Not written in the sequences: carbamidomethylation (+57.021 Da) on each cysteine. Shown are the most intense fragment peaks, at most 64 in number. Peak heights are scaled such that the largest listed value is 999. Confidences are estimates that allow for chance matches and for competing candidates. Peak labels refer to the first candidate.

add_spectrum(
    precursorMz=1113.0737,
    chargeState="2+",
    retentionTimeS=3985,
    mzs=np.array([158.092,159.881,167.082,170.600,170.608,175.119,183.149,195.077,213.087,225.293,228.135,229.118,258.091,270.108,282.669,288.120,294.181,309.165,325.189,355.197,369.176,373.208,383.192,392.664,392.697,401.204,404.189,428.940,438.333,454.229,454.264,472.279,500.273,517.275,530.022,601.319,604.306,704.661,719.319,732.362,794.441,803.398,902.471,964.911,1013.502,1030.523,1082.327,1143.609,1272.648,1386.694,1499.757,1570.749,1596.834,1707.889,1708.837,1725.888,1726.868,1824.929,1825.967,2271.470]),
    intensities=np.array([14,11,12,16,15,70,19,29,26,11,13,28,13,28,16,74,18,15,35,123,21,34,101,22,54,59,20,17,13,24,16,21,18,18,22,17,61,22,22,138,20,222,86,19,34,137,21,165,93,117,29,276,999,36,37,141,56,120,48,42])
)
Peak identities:
1596.834  y15
803.398  y8
1143.609  y11
1725.888  y16
732.362  y7
1030.523  y10
1824.929  y17
1386.694  y13
383.192  b4-18
1272.648  y12
902.471  y9
288.120  b3
175.119  y1
604.306  y5
401.204  b4
1708.837  y16-17
1707.889  y16-18
325.189  int. PLN
373.208  a4
1013.502  y10-17
1499.757  y14
270.108  b3-18
229.118  int. VE
213.087  b2-18
454.229  int. EPLN
472.279  a5
404.189  y3
517.275  y4
500.273  b5
158.092  y1-17
228.135  int. LN
Sequence: ETGIVEPLNELQVAGASLNDR
Estimated probability: 99%
Alternatives: -
Modified residues: none | Molecular formula: C94H157N27O35 | Theoretical neutral mass: 2224.1335 Da | Precursor error: -0.3 ppm | Intensity explained: 75% | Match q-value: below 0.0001 | Precursor neutral mass: 2224.133 Da | Stretches of unproven order: E1-G3, G15-A16, N19-D20

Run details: The sample originates from Schistosoma mansoni. Conditions of this sample: material: esophageal fragment; time: adult, 45 days after mouse infection. The peptides come from proteins digested with trypsin.